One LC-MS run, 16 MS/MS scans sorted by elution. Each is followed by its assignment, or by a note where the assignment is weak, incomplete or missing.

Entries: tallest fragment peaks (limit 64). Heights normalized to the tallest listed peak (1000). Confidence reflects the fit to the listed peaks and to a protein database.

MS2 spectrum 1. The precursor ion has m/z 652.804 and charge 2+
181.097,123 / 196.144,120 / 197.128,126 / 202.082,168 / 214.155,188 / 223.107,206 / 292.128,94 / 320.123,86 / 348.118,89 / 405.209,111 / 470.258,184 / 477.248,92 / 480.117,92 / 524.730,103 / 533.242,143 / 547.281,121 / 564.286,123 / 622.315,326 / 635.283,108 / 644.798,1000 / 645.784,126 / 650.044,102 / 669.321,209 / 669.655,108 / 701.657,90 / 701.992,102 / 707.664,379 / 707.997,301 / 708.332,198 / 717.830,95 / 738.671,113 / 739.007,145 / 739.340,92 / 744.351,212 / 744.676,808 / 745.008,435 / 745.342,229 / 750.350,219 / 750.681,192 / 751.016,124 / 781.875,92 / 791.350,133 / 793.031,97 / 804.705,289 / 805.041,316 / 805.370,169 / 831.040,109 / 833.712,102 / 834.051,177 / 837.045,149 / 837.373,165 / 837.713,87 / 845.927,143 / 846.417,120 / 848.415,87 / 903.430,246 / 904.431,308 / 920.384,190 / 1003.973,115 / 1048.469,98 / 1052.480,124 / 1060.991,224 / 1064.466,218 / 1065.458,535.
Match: QLC[Carbamidomethyl]GGNQAATER
Certainty: high, 90%
Fragment matches: 405.21 [y3]; 547.28 [y5]; 846.42 [y8]; 903.43 [y9]; 214.16 [a2]

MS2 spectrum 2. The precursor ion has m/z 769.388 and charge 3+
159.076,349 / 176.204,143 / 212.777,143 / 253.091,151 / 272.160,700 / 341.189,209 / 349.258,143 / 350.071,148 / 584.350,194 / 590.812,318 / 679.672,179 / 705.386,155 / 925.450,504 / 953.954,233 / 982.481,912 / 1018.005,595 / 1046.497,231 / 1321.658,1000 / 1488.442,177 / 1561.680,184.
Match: SALAGGPDTSKPQSAQGSERPHK
Certainty: high, 90%
Fragment matches: 1321.66 [y12]; 925.45 [y17²⁺]; 953.95 [y18²⁺]; 982.48 [y19²⁺]; 1018.01 [y20²⁺]; 159.08 [b2]; 272.16 [b3]

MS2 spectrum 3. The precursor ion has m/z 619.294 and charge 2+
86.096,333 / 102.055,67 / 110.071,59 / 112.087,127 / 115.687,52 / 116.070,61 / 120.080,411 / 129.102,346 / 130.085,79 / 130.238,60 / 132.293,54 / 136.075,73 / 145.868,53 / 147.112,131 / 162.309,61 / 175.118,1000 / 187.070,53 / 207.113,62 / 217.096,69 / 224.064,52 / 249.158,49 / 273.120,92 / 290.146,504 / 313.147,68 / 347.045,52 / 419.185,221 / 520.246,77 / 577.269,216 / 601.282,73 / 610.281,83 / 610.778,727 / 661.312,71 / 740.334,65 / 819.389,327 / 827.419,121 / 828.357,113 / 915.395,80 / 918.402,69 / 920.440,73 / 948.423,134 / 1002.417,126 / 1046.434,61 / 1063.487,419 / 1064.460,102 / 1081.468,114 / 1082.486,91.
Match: RYQEIEEDR
Certainty: very high, 99%
Fragment matches: 175.12 [y1]; 290.15 [y2]; 419.19 [y3]; 661.31 [y5]; 918.40 [y7]; 1081.47 [y8]; 577.27 [b4]; 819.39 [b6]; 948.42 [b7]; 1063.49 [b8]; 273.12 [y2-NH3]; 1064.46 [y8-NH3]; 1046.43 [b8-NH3]; 920.44 [a7]; 610.28 [p-H2O²⁺]; 610.78 [p-NH3²⁺]; 86.10 [imm L/I]; 102.06 [imm E]; 112.09 [imm R-NH3]; 136.08 [imm Y]

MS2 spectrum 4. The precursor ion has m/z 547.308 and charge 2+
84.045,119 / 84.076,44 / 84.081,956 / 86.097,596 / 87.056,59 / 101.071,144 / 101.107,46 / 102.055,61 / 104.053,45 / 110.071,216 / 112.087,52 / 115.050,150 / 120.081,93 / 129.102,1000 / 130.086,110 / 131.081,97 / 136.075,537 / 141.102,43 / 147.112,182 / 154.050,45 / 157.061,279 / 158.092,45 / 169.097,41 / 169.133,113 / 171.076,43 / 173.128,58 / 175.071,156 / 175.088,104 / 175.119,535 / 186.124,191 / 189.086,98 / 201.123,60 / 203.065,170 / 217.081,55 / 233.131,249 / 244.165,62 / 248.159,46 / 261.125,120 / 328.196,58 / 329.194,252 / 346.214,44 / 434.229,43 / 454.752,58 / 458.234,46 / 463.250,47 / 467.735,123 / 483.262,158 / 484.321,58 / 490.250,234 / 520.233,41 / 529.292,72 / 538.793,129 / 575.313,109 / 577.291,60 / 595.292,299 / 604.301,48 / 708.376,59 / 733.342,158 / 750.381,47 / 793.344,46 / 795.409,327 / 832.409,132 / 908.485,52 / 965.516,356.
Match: KGLSIHEGPR
Certainty: very high, 99%
Fragment matches: 175.12 [y1]; 329.19 [y3]; 458.23 [y4]; 595.29 [y5]; 708.38 [y6]; 795.41 [y7]; 908.49 [y8]; 454.75 [y8²⁺]; 965.52 [y9]; 483.26 [y9²⁺]; 186.12 [b2]; 158.09 [y1-NH3]; 577.29 [y5-H2O]; 169.10 [b2-NH3]; 101.11 [a1]; 538.79 [p-NH3²⁺]; 84.05 [imm E-H2O]; 84.08 [imm K-NH3]; 86.10 [imm L/I]; 102.06 [imm E]; 110.07 [imm H]; 112.09 [imm R-NH3]

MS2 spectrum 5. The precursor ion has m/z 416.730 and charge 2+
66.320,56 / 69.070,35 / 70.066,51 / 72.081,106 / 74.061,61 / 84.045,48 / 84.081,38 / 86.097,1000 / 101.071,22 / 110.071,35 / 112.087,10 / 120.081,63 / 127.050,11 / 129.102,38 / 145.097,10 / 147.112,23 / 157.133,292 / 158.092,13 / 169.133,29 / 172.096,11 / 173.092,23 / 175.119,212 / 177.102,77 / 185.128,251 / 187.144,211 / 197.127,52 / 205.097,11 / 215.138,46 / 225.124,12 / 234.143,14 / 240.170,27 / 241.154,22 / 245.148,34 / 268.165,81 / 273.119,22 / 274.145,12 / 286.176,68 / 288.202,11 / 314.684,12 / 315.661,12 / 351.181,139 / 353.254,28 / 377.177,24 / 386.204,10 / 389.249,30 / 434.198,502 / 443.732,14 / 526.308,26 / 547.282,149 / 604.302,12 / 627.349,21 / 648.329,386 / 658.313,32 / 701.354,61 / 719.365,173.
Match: IATIGSDR
Certainty: very high, 99%
Fragment matches: 175.12 [y1]; 377.18 [y3]; 434.20 [y4]; 547.28 [y5]; 274.15 [y5²⁺]; 648.33 [y6]; 719.37 [y7]; 185.13 [b2]; 286.18 [b3]; 158.09 [y1-NH3]; 273.12 [y2-NH3]; 315.66 [y6-H2O²⁺]; 701.35 [y7-H2O]; 351.18 [y7-H2O²⁺]; 268.17 [b3-H2O]; 157.13 [a2]; 145.10 [AT-CO internal]; 173.09 [AT internal]; 187.14 [TI-CO internal]; 197.13 [TI-H2O internal]; 215.14 [TI internal]; 74.06 [imm T]; 86.10 [imm L/I]; 112.09 [imm R-NH3]

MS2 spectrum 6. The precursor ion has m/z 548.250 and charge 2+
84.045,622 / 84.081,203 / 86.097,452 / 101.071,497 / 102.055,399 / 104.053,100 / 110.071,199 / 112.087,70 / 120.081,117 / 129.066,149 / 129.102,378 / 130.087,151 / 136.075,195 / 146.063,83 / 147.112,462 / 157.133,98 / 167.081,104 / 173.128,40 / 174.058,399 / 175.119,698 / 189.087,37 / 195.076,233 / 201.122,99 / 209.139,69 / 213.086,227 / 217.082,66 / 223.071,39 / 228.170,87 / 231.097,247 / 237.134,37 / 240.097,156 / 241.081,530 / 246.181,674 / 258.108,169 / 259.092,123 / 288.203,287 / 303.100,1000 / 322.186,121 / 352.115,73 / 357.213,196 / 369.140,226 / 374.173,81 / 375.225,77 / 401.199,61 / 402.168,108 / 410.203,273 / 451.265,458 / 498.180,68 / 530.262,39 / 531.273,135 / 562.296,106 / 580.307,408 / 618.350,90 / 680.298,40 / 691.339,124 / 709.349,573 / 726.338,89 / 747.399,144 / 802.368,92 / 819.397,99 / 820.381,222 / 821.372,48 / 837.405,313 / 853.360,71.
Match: EEQEEYIR
Certainty: very high, 99%
Fragment matches: 175.12 [y1]; 288.20 [y2]; 451.27 [y3]; 580.31 [y4]; 709.35 [y5]; 837.41 [y6]; 259.09 [b2]; 562.30 [y4-H2O]; 691.34 [y5-H2O]; 819.40 [y6-H2O]; 820.38 [y6-NH3]; 410.20 [y6-H2O²⁺]; 241.08 [b2-H2O]; 369.14 [b3-H2O]; 498.18 [b4-H2O]; 102.06 [a1]; 231.10 [a2]; 240.10 [EQ-H2O internal]; 258.11 [EQ internal]; 84.05 [imm E-H2O]; 86.10 [imm L/I]; 101.07 [imm Q]; 112.09 [imm R-NH3]; 136.08 [imm Y]

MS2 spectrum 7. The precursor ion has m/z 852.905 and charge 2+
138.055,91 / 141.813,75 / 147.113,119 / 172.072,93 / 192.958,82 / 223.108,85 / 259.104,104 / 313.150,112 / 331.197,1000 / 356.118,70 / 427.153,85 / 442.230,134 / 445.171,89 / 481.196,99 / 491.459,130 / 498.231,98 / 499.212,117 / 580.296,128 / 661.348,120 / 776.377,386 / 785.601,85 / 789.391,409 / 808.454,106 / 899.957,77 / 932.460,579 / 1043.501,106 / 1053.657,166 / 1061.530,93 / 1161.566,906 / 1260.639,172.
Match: ADGNSVTQGVDTTQPSK
Certainty: high, 90%
Fragment matches: 147.11 [y1]; 331.20 [y3]; 661.35 [y6]; 776.38 [y7]; 932.46 [y9]; 1161.57 [y11]; 1260.64 [y12]; 445.17 [b5]; 442.23 [y4-NH3]; 1043.50 [y10-NH3]; 427.15 [b5-H2O]; 172.07 [GN internal]; 259.10 [GNS internal]; 313.15 [QPS internal]

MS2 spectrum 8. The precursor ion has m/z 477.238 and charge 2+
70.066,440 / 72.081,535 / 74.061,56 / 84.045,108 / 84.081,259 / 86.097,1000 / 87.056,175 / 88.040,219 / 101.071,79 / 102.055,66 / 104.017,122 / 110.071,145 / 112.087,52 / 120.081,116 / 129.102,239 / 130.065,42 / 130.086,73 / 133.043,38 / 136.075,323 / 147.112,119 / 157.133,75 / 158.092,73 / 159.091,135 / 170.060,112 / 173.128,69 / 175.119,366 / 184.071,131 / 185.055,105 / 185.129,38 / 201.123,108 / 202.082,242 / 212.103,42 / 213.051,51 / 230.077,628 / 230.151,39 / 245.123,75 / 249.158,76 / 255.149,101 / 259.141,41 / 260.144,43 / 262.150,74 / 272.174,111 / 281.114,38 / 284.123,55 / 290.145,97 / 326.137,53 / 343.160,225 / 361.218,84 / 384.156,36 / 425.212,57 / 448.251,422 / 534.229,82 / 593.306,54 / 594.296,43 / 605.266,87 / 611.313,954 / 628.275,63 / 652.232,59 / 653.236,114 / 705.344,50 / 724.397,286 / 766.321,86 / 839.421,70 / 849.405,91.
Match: NDIYSVSR
Certainty: very high, 99%
Fragment matches: 175.12 [y1]; 262.15 [y2]; 361.22 [y3]; 448.25 [y4]; 611.31 [y5]; 724.40 [y6]; 839.42 [y7]; 230.08 [b2]; 343.16 [b3]; 158.09 [y1-NH3]; 245.12 [y2-NH3]; 593.31 [y5-H2O]; 213.05 [b2-NH3]; 326.14 [b3-NH3]; 87.06 [a1]; 202.08 [a2]; 72.08 [imm V]; 86.10 [imm L/I]; 88.04 [imm D]; 112.09 [imm R-NH3]; 136.08 [imm Y]

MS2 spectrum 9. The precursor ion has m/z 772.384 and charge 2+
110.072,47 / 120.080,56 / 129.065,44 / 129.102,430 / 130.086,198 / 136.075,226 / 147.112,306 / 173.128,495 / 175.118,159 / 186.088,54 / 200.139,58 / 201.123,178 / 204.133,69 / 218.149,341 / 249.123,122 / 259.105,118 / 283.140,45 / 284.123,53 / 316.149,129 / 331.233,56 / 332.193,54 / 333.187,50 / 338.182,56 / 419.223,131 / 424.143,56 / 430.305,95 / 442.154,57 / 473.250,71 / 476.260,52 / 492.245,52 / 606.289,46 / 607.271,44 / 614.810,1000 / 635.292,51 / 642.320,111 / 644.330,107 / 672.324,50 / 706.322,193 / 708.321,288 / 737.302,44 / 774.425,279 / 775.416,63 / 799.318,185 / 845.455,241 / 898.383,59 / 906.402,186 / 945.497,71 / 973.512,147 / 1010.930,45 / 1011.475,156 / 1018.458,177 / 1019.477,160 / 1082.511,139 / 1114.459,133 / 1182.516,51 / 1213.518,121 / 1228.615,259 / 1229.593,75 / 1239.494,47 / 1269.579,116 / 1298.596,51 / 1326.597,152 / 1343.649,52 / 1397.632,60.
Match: SLDPADERDDVLAK
Certainty: very high, 99%
Fragment matches: 147.11 [y1]; 218.15 [y2]; 331.23 [y3]; 430.31 [y4]; 945.50 [y8]; 473.25 [y8²⁺]; 1228.62 [y11]; 614.81 [y11²⁺]; 1343.65 [y12]; 672.32 [y12²⁺]; 201.12 [b2]; 316.15 [b3]; 1114.46 [b10]; 1213.52 [b11]; 607.27 [b11²⁺]; 1326.60 [b12]; 129.10 [y1-H2O]; 130.09 [y1-NH3]; 200.14 [y2-H2O]; 606.29 [y11-NH3²⁺]; 173.13 [a2]; 284.12 [DPA internal]

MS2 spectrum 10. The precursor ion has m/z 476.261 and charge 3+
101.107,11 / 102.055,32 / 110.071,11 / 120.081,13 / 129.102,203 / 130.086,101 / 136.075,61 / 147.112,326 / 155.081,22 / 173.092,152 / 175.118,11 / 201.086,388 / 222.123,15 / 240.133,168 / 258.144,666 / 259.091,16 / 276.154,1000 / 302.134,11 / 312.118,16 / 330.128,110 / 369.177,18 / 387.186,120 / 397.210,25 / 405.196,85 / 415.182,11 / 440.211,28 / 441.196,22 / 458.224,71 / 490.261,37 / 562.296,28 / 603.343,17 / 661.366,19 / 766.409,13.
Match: HPVEVVYLSGAQK
Certainty: high, 90%
Fragment matches: 147.11 [y1]; 490.26 [y5]; 603.34 [y6]; 766.41 [y7]; 562.30 [b5]; 661.37 [b6]; 129.10 [y1-H2O]; 130.09 [y1-NH3]; 258.14 [y2-NH3]; 101.11 [imm K]; 102.06 [imm E]; 110.07 [imm H]; 136.08 [imm Y]

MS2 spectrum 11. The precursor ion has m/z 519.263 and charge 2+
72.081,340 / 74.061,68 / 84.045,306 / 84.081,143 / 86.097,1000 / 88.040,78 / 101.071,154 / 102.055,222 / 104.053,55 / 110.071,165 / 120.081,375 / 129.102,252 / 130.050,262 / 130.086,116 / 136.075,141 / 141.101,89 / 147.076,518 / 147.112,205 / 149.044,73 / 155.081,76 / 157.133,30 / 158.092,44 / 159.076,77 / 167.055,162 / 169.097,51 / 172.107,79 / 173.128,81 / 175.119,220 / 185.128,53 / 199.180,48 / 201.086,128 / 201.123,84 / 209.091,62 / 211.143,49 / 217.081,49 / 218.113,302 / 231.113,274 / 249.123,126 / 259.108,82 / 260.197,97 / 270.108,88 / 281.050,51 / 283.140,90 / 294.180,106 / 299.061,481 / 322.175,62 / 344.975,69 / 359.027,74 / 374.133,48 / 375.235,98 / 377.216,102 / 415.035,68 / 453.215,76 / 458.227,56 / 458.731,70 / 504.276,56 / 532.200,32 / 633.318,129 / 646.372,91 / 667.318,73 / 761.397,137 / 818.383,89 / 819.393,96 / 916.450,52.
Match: EFDGTEVLK
Certainty: very high, 98%
Fragment matches: 147.11 [y1]; 260.20 [y2]; 646.37 [y6]; 761.40 [y7]; 129.10 [y1-H2O]; 130.09 [y1-NH3]; 259.11 [b2-H2O]; 374.13 [b3-H2O]; 532.20 [b5-H2O]; 102.06 [a1]; 249.12 [a2]; 72.08 [imm V]; 74.06 [imm T]; 84.05 [imm E-H2O]; 84.08 [imm K-NH3]; 86.10 [imm L/I]; 88.04 [imm D]; 120.08 [imm F]

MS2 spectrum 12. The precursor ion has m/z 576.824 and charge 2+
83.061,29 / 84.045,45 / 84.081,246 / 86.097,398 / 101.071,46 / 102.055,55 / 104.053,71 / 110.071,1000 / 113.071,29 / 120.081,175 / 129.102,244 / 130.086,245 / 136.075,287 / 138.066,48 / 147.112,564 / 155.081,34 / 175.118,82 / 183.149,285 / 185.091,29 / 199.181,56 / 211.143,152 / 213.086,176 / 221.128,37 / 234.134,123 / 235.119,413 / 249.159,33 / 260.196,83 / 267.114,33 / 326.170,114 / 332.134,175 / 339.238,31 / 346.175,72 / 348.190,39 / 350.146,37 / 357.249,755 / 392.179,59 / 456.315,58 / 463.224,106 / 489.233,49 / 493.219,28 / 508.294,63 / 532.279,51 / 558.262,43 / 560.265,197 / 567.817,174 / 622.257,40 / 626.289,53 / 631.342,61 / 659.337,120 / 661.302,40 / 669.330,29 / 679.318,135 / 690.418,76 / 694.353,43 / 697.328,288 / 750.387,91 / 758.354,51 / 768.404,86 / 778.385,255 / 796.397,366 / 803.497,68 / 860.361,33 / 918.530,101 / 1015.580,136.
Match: HPDIYAVPIK
Certainty: very high, 99%
Fragment matches: 147.11 [y1]; 260.20 [y2]; 357.25 [y3]; 456.32 [y4]; 690.42 [y6]; 803.50 [y7]; 918.53 [y8]; 1015.58 [y9]; 508.29 [y9²⁺]; 235.12 [b2]; 350.15 [b3]; 463.22 [b4]; 626.29 [b5]; 697.33 [b6]; 796.40 [b7]; 129.10 [y1-H2O]; 130.09 [y1-NH3]; 339.24 [y3-H2O]; 332.13 [b3-H2O]; 679.32 [b6-H2O]; 778.39 [b7-H2O]; 669.33 [a6]; 768.40 [a7]; 567.82 [p-H2O²⁺]; 183.15 [PI-CO internal]; 185.09 [PD-CO internal]; 211.14 [PI internal]; 213.09 [PD internal]; 326.17 [PDI internal]; 348.19 [IYA internal]; 392.18 [DIY internal]; 489.23 [PDIY internal]; 659.34 [PDIYAV internal]; 84.08 [imm K-NH3]; 86.10 [imm L/I]; 110.07 [imm H]; 136.08 [imm Y]

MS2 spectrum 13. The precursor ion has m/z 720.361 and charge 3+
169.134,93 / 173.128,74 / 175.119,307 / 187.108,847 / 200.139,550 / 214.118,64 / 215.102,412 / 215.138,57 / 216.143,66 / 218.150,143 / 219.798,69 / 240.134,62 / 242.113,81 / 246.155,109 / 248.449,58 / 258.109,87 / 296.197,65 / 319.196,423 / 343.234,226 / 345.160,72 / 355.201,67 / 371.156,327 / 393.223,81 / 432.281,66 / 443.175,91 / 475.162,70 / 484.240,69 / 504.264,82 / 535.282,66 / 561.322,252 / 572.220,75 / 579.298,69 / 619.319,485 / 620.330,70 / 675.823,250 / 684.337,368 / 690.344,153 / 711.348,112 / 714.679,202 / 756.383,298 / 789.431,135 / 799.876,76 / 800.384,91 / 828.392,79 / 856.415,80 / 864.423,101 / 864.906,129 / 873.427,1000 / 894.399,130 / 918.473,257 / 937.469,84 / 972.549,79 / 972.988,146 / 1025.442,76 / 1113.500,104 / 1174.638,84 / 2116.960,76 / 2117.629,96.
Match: DVAKPSEEEQKELDEITAK
Certainty: very high, 99%
Fragment matches: 218.15 [y2]; 319.20 [y3]; 432.28 [y4]; 561.32 [y5]; 789.43 [y7]; 918.47 [y8]; 1174.64 [y10]; 873.43 [y15²⁺]; 937.47 [y16²⁺]; 972.99 [y17²⁺]; 215.10 [b2]; 1113.50 [b10]; 799.88 [b14²⁺]; 200.14 [y2-H2O]; 579.30 [y10-NH3²⁺]; 864.42 [y15-H2O²⁺]; 864.91 [y15-NH3²⁺]; 187.11 [a2]; 714.68 [p-NH3³⁺]; 215.14 [IT internal]; 258.11 [EQ internal]; 443.18 [PSEE internal]; 475.16 [SEEE internal]; 572.22 [PSEEE internal]; 800.38 [b14²⁺ 13C]

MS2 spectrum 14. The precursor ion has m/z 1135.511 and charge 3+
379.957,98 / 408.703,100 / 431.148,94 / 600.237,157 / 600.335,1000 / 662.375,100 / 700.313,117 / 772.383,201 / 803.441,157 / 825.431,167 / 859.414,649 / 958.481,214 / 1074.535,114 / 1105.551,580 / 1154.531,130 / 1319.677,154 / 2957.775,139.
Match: ESGYYSSPEPSESGELLDASDVFVSGDPVEQK
Certainty: low, 60%
Fragment matches: 600.34 [y5]; 772.38 [y7]; 859.41 [y8]; 958.48 [y9]; 1105.55 [y10]

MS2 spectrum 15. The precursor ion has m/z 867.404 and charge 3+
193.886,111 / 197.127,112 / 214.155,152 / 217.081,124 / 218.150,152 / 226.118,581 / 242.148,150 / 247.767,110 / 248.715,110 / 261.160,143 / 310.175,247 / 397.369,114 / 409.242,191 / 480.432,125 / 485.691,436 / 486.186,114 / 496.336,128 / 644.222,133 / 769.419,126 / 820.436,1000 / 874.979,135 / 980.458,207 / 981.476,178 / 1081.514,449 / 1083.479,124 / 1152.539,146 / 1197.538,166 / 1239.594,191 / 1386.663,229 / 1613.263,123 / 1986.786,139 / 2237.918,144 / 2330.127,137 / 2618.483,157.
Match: TDSEDNPQTLLFSATC[Carbamidomethyl]PQWVYK
Certainty: high, 90%
Fragment matches: 310.18 [y2]; 409.24 [y3]; 820.44 [y6]; 980.46 [y7]; 1081.51 [y8]; 1152.54 [y9]; 1239.59 [y10]; 1386.66 [y11]; 217.08 [b2]; 644.22 [b6-H2O]; 1083.48 [b10-H2O]; 1197.54 [b11-NH3]; 226.12 [PQ internal]; 261.16 [LF internal]

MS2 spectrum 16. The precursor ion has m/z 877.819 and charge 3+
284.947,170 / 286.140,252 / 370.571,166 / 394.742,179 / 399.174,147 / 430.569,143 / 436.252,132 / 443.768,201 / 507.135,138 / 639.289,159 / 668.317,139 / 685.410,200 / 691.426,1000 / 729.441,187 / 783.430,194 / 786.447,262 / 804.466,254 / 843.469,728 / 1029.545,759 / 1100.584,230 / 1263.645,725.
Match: GPVRPAIPPPLSSVYAWGGGLSSPLR
Certainty: high, 90%
Fragment matches: 786.45 [y8]; 843.47 [y9]; 1029.55 [y10]; 1100.58 [y11]; 1263.65 [y12]; 691.43 [b7]; 394.74 [b8²⁺]

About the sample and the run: The material is from Mus musculus. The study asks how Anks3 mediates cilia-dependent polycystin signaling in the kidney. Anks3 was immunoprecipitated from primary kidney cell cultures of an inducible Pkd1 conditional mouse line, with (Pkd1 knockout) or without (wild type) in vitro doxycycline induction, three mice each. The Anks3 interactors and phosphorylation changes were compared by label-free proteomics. Recorded for this sample: strain: Pkd1 flox/flox; Pax8rtTA; TetOCre; material: primary kidney cell culture; extract: anti-Anks3 immunoprecipitate, 75 kDa gel band. The enzyme used for digestion was trypsin. Instrument = Q Exactive Plus.